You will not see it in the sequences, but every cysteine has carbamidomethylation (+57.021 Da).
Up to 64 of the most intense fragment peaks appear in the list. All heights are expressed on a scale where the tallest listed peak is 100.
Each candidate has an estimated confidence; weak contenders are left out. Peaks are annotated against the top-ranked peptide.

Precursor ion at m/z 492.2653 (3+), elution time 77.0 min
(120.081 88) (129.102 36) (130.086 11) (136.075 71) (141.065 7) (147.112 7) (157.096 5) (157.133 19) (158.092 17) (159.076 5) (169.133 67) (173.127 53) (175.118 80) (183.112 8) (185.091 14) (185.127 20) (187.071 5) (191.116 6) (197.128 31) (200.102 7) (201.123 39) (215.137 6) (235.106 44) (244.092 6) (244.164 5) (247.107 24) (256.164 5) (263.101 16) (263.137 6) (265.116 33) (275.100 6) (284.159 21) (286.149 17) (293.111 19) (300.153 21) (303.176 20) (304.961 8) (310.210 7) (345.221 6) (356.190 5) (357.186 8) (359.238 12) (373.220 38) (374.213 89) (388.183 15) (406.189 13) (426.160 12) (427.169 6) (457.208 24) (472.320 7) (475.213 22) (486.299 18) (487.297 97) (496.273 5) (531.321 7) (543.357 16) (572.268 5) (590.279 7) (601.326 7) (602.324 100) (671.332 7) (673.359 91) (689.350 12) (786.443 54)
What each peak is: 175.12 (y1) | 303.18 (y2) | 374.21 (y3) | 487.30 (y4) | 602.32 (y5) | 673.36 (y6) | 786.44 (y7) | 293.11 (b2) | 590.28 (b5) | 689.35 (b6) | 158.09 (y1-NH3) | 286.15 (y2-NH3) | 357.19 (y3-NH3) | 275.10 (b2-H2O) | 388.18 (b3-H2O) | 475.21 (b4-H2O) | 572.27 (b5-H2O) | 671.33 (b6-H2O) | 265.12 (a2) | 157.10 (int SP-CO) | 157.13 (int LA-CO) | 159.08 (int AD-CO) | 169.13 (int PV-CO) | 173.13 (int LS-CO) | 183.11 (int LS-H2O) | 185.09 (int SP) | 185.13 (int LA) | 187.07 (int AD) | 197.13 (int PV) | 200.10 (int AQ) | 201.12 (int LS) | 284.16 (int SPV) | 300.15 (int LAD) | 310.21 (int PVL) | 496.27 (int PVLAD) | 136.08 (imm(Y))
Best match: EYLSPVLADLAQR - 0.99
PTMs: none | Formula: C66H107N17O21 | Precursor mass error: -5.9 ppm | Intensity explained: 71% | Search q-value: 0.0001 | From protein: Ribosome-releasing factor 2, mitochondrial (Gfm2, Q8R2Q4) | Taxon: Mus musculus | Observed mass: 1473.774 Da

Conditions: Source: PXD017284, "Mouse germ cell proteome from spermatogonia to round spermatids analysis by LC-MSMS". Origin (species): Mus musculus. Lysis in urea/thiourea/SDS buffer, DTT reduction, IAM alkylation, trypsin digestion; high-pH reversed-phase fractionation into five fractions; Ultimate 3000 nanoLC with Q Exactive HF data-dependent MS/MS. The peptides come from proteins digested with trypsin. Fragmentation was carried out by HCD, with Q Exactive HF as the instrument.